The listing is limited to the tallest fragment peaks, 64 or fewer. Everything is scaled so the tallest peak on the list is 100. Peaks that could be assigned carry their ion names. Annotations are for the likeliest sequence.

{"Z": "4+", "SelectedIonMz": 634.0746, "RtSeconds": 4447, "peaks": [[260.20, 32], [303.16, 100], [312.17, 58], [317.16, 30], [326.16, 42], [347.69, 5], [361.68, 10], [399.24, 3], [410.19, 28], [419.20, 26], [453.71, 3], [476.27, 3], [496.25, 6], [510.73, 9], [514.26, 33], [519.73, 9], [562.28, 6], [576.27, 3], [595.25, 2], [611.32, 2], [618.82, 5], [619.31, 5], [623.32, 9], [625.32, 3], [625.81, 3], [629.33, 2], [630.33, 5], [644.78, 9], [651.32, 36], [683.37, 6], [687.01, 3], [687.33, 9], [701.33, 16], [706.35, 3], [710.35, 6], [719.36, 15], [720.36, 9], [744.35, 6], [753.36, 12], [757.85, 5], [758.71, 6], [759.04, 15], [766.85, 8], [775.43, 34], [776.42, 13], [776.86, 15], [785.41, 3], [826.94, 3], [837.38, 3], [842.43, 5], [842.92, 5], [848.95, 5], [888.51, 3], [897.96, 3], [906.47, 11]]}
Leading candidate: unknown
Observed mass: 2532.269 Da

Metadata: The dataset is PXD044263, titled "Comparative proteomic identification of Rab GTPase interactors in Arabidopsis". The biological source of the sample is Arabidopsis thaliana. Digestion protease: trypsin. Spectra were acquired on Q Exactive.